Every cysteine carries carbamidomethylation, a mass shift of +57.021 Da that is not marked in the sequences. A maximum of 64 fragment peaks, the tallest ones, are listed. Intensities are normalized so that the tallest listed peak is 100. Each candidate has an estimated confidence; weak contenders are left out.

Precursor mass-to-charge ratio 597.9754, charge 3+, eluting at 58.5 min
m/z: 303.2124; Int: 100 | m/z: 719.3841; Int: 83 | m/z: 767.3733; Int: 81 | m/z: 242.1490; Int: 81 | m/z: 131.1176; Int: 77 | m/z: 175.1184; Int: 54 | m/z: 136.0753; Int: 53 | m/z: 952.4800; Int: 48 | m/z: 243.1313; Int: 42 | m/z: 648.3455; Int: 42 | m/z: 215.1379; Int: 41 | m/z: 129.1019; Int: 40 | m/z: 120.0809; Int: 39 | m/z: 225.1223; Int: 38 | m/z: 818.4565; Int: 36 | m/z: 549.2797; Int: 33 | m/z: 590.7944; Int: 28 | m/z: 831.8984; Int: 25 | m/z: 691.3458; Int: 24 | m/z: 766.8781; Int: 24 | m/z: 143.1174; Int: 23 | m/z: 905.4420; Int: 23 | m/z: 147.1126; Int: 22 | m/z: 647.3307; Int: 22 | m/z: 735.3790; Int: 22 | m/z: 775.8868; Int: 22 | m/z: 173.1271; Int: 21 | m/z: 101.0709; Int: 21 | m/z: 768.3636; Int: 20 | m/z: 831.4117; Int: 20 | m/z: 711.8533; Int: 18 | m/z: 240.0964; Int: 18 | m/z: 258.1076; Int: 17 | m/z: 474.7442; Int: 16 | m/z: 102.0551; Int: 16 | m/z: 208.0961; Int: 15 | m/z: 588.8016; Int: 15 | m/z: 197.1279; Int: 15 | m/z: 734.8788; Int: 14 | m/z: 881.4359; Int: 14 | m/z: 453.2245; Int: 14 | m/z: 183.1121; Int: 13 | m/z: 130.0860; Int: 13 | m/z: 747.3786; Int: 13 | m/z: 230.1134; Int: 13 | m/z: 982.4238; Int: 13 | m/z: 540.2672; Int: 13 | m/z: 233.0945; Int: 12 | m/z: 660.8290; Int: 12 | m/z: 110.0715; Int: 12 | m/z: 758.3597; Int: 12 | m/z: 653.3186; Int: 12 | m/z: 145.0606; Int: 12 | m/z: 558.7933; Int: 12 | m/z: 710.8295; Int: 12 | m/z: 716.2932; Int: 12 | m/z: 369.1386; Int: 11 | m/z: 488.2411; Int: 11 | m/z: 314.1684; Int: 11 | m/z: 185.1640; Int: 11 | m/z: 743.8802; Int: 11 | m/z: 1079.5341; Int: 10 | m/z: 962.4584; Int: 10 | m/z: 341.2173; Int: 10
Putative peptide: LQQELTNM[Oxidation]VAVMDKR (near certain)
Modified residues: oxidation on M8 | Precursor mass error: +1.4 ppm | Matched intensity: 55% | Backbone bonds with an ion: 11 of 14 | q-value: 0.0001 | Neutral mass: 1790.904 Da | Order not fixed by the main ion series: L1-Q2, N7-M8, M12-D13
Fragment matches: {"101.07": "Q immonium", "102.06": "E immonium", "175.12": "y1+", "197.13": "int. LT-H2O", "215.14": "int. LT", "225.12": "b2-NH3+", "230.11": "int. QE-CO", "240.10": "int. QE-H2O", "242.15": "b2+", "243.13": "int. EL", "258.11": "int. QE", "303.21": "y2+", "540.27": "y9++", "549.28": "y4+", "558.79": "y10-CH4SO++", "590.79": "y10++", "647.33": "y11++", "648.35": "y5+", "711.85": "y12++", "719.38": "y6+", "743.88": "y13-CH4SO++", "766.88": "y13-H2O++", "767.37": "y13-NH3++", "775.89": "y13++", "818.46": "y7+", "831.41": "y14-NH3++", "1079.53": "y9+"}

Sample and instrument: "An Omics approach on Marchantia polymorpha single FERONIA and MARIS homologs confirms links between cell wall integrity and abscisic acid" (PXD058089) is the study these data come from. Source organism: Marchantia polymorpha. Sample conditions: run type: fraction series; material: thallus with rhizoids; pooled conditions: Tak-1, Tak-2, Mpfer-1, Mpmri-1; extract: strong cation exchange fractionation; fraction: SCX fraction 7. The digest was prepared with trypsin. Spectra were recorded on Q Exactive Plus using HCD fragmentation.